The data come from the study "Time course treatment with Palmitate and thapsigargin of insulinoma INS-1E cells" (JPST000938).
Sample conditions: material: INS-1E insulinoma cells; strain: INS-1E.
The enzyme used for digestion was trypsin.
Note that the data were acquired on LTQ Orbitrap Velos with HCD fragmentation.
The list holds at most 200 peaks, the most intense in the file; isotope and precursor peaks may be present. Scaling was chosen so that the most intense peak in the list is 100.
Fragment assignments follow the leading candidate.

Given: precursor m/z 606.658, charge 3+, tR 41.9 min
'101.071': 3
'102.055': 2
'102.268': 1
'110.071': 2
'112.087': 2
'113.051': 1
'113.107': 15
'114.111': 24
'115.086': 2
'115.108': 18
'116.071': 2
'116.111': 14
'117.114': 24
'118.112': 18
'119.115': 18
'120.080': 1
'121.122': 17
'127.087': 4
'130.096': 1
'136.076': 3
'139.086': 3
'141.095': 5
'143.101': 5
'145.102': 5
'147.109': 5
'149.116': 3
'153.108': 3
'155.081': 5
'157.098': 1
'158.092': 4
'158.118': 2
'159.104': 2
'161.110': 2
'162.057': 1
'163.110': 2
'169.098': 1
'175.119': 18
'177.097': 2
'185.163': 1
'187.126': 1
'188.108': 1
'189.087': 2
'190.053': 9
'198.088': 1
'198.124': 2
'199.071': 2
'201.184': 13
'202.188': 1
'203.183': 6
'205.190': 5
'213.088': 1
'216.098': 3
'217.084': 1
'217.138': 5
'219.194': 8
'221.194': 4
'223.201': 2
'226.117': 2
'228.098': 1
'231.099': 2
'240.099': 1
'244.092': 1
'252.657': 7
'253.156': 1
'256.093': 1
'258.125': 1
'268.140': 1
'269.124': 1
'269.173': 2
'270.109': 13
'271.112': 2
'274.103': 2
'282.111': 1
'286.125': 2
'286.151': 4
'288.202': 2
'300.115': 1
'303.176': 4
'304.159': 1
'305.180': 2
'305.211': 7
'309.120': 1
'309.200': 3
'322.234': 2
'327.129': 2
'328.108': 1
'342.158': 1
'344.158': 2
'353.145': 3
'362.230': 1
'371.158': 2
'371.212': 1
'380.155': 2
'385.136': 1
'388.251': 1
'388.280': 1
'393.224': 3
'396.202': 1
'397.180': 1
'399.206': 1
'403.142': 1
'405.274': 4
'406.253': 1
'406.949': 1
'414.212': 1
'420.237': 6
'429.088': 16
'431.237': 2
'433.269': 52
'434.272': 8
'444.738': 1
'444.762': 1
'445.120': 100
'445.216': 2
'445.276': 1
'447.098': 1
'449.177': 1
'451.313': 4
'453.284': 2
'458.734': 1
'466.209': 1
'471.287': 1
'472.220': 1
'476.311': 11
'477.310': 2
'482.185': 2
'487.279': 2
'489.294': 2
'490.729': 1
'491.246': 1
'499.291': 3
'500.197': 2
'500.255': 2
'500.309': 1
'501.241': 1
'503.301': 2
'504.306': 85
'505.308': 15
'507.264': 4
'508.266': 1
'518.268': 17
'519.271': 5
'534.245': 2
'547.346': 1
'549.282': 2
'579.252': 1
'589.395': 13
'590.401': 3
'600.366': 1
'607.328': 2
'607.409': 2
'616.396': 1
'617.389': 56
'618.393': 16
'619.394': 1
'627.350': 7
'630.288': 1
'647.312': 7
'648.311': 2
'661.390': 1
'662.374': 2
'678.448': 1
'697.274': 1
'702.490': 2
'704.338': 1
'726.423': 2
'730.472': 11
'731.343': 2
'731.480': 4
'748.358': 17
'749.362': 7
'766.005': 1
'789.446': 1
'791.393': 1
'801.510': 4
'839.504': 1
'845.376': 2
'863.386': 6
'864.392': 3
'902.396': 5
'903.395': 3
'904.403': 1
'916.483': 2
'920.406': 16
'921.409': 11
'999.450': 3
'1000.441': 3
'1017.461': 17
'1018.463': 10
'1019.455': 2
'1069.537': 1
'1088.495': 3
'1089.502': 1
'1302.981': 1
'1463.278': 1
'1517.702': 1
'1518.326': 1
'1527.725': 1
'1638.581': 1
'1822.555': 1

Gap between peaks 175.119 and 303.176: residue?
The spacing comes out at 128.057. That corresponds to glutamine (Q), residue mass 128.059.

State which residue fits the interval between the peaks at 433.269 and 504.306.
Gap: 71.037 | Match: alanine (A) | Residue mass: 71.037

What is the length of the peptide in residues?
14 residues.

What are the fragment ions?
* 175.119 = y1
* 303.176 = y2
* 431.237 = y3
* 518.268 = y4
* 647.312 = y5
* 748.358 = y6
* 863.386 = y7
* 920.406 = y8
* 1017.461 = y9
* 1088.495 = y10
* 433.269 = b1
* 504.306 = b2
* 617.389 = b3
* 730.472 = b4
* 801.510 = b5
* 158.092 = y1-NH3
* 286.151 = y2-NH3
* 414.212 = y3-NH3
* 500.255 = y4-H2O
* 501.241 = y4-NH3
* 630.288 = y5-NH3
* 845.376 = y7-H2O
* 902.396 = y8-H2O
* 999.450 = y9-H2O
* 1000.441 = y9-NH3
* 487.279 = b2-NH3
* 600.366 = b3-NH3
* 405.274 = a1
* 476.311 = a2
* 589.395 = a3
* 702.490 = a4
* 127.087 = int. PG-CO
* 155.081 = int. PG
* 169.098 = int. AP
* 189.087 = int. DT-CO
* 198.088 = int. SQ-H2O
* 199.071 = int. DT-H2O
* 213.088 = int. TE-H2O
* 216.098 = int. SQ
* 217.084 = int. DT
* 226.117 = int. APG
* 231.099 = int. TE
* 256.093 = int. GDT-H2O
* 270.109 = int. PGD
* 274.103 = int. GDT
* 344.158 = int. SQQ
* 371.158 = int. PGDT
* 403.142 = int. GDTE
* 500.197 = int. PGDTE
* 101.071 = Imm-Q
* 102.055 = Imm-E
* 112.087 = Imm-R-NH3
* 305.211 = intact tag
* 113.107 = reporter
* 114.111 = reporter
* 115.108 = reporter
* 116.111 = reporter
* 117.114 = reporter
* 118.112 = reporter
* 119.115 = reporter
* 121.122 = reporter
* 271.112 = int. PGD iso1
* 434.272 = b1 iso1
* 477.310 = a2 iso1
* 505.308 = b2 iso1
* 519.271 = y4 iso1
* 590.401 = a3 iso1
* 618.393 = b3 iso1
* 619.394 = b3 iso2
* 648.311 = y5 iso1
* 731.480 = b4 iso1
* 749.362 = y6 iso1
* 864.392 = y7 iso1
* 903.395 = y8-H2O iso1
* 904.403 = y8-H2O iso2
* 921.409 = y8 iso1
* 1018.463 = y9 iso1
* 1019.455 = y9 iso2
* 1089.502 = y10 iso1

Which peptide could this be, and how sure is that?
(itraq8)-QALIAPGDTESQQR
Confidence: firm

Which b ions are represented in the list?
b1, b2, b3, b4 and b5.